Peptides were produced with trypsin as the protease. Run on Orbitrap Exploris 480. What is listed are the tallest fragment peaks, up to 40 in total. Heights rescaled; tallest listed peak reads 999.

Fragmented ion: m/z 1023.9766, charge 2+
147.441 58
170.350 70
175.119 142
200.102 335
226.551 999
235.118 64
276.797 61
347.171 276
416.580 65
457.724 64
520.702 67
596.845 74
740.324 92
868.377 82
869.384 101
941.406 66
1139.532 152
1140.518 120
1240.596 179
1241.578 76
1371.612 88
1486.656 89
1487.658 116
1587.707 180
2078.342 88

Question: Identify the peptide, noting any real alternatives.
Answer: AQFLTDMTSAIQSAEYDR
Estimated confidence: near certain, 99%

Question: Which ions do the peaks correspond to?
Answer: y1 +R at 175.119, y6 at 740.324, y7 +Q at 868.377, y10 +SAI at 1139.532, y11 +T at 1240.596, y12 +M at 1371.612, y13 +D at 1486.656, y14 +T at 1587.707, b2 +AQ at 200.102, b3 +F at 347.171, y13 M+1 at 1487.658

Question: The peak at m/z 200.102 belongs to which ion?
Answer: It is b2 at m/z 200.102: the first 2 residues (AQ), charge 1+.